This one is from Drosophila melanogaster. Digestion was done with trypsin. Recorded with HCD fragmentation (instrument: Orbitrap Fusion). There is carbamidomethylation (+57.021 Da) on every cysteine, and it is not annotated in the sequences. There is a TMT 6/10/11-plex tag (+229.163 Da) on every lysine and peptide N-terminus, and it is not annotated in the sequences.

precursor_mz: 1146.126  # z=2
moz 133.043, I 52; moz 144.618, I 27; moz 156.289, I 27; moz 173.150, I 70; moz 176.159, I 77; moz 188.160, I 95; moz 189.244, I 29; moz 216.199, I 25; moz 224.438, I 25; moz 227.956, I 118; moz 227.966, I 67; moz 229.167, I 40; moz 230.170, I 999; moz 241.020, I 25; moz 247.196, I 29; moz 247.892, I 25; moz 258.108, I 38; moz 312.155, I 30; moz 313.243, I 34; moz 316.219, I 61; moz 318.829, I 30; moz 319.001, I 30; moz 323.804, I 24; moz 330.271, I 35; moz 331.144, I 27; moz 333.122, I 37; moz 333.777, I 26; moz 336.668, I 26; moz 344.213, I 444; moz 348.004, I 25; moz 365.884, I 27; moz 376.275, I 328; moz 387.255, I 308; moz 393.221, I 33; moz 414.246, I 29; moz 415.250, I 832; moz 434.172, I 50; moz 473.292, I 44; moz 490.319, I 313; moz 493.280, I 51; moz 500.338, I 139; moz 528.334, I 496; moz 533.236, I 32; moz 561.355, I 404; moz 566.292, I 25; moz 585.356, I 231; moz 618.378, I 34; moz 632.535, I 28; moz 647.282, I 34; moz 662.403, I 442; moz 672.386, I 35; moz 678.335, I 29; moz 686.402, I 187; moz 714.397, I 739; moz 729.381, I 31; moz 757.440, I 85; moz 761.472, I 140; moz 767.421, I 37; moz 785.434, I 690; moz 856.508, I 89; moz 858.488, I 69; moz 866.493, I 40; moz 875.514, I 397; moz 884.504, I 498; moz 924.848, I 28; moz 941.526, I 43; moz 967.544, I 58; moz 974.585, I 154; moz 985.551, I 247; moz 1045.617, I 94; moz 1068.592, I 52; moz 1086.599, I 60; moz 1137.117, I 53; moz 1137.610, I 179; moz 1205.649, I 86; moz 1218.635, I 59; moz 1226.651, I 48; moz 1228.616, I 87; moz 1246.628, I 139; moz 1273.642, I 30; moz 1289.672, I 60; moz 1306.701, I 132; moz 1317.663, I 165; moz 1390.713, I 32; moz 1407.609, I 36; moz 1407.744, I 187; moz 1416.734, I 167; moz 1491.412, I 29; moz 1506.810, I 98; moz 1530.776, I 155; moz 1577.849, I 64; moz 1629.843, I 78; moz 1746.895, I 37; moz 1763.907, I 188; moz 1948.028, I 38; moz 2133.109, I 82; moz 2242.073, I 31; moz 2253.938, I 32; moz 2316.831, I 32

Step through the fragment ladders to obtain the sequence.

A precursor at m/z 1146.126 with charge 2+ means a neutral mass of 2290.237 Da.

In the y series, reading runs from the C-terminus and begins at water plus a proton (19.018):
y1 376.275: +357.257 = K(+229.16)
y2 490.319: +114.044 = N
y3 561.355: +71.036 = A
y4 662.403: +101.048 = T
y5 761.472: +99.069 = V
y6 875.514: +114.042 = N
y7 974.585: +99.071 = V
y8 1045.617: +71.032 = A
y9 1205.649: +160.032 = C(+57.02)
y10 1306.701: +101.052 = T
y11 1407.744: +101.043 = T
y12 1506.810: +99.066 = V
y13 1577.849: +71.039 = A
y15 1763.907: +186.058 = a mass that would fit A + D, or E + G
y17 1948.028: +184.121 = a mass that would fit A + L/I
From: last y ion; to: whole peptide (MH+); difference: 343.22 = N with the terminal +229.16

From a start of one proton (1.007), the b ions read from the N-terminal end:
b1 344.213: +343.206 = N with the terminal +229.16
b2 415.250: +71.037 = A
b3 528.334: +113.084 = L/I
b4 585.356: +57.022 = G
b5 714.397: +129.041 = E
b6 785.434: +71.037 = A
b7 884.504: +99.070 = V
b8 985.551: +101.047 = T
b9 1086.599: +101.048 = T
b10 1246.628: +160.029 = C(+57.02)
b11 1317.663: +71.035 = A
b12 1416.734: +99.071 = V
b13 1530.776: +114.042 = N
b14 1629.843: +99.067 = V

The matching peptide is NAIGEAVTTCAVNVTANK; 2290.236 Da is its calculated mass. The mass differences alone cannot distinguish L from I.

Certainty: 99%
Peak identities: 376.275 = y1, 490.319 = y2, 561.355 = y3, 662.403 = y4, 761.472 = y5, 875.514 = y6, 974.585 = y7, 1045.617 = y8, 1205.649 = y9, 1306.701 = y10, 1407.744 = y11, 1506.810 = y12, 1577.849 = y13, 1763.907 = y15, 1948.028 = y17, 344.213 = b1, 415.250 = b2, 528.334 = b3, 585.356 = b4, 714.397 = b5, 785.434 = b6, 884.504 = b7, 985.551 = b8, 1086.599 = b9, 1246.628 = b10, 1317.663 = b11, 1416.734 = b12, 1530.776 = b13, 1629.843 = b14, 473.292 = y2-NH3, 858.488 = y6-NH3, 1289.672 = y10-NH3, 1390.713 = y11-NH3, 1746.895 = y15-NH3, 767.421 = b6-H2O, 866.493 = b7-H2O, 967.544 = b8-H2O, 1068.592 = b9-H2O, 1228.616 = b10-H2O, 316.219 = a1, 387.255 = a2, 500.338 = a3, 686.402 = a5, 757.440 = a6, 856.508 = a7, 1218.635 = a10, 1137.117 = p-H2O++, 1137.610 = p-NH3++, 258.108 = internal GEA, 331.144 = internal CAV, 333.122 = internal TCA, 434.172 = internal TTCA, 133.043 = Imm-C(cam), 230.170 = whole tag